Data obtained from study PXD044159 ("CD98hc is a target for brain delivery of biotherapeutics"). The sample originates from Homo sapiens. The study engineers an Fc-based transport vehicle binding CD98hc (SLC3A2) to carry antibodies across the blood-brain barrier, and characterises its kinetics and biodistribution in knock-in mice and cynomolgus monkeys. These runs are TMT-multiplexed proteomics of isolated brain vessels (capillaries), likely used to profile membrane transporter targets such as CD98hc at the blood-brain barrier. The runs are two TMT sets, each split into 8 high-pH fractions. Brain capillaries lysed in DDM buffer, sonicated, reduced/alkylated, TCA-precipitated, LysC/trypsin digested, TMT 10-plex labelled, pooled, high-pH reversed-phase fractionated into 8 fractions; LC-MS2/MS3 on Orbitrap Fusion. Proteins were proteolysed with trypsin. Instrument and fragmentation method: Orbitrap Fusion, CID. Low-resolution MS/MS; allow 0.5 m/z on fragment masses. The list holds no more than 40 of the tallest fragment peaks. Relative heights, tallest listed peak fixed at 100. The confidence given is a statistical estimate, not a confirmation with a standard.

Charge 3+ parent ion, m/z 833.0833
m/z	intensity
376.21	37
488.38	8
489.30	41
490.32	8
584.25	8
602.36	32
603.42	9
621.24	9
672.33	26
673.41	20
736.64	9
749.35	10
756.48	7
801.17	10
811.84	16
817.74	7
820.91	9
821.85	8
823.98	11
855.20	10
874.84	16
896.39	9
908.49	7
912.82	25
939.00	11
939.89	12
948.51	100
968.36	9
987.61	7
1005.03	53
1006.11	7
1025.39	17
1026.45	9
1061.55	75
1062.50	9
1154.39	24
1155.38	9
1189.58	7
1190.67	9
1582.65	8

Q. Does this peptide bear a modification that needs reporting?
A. Yes. To report: a TMT 6/10/11-plex tag on K20.

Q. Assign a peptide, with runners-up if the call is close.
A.
* TGEAYVQFEEPEMANQALLK[TMT6plex] (99%)

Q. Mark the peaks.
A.
ion	m/z
y1	376.21
y2	489.30
y2 M+1	490.32
y3-H2O	584.25
y3	602.36
y3 M+1	603.42
b6	621.24
y10++	672.33
y4	673.41
y11++	736.64
b7	749.35
b13++	756.48
y12++	801.17
y13++	874.84
b8	896.39
b16++	912.82
y14++	939.00
b17-H2O++ or b17-NH3++	939.89
b17++	948.51
b18++	1005.03
b9	1025.39
b9 M+1	1026.45
b19++	1061.55
b10	1154.39
b10 M+1	1155.38
y19-H2O++	1189.58
b14	1582.65

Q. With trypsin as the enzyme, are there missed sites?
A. No site was missed.

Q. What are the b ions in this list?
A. b6, b7, b8, b9, b10, b13, b14, b16, b17, b18 and b19.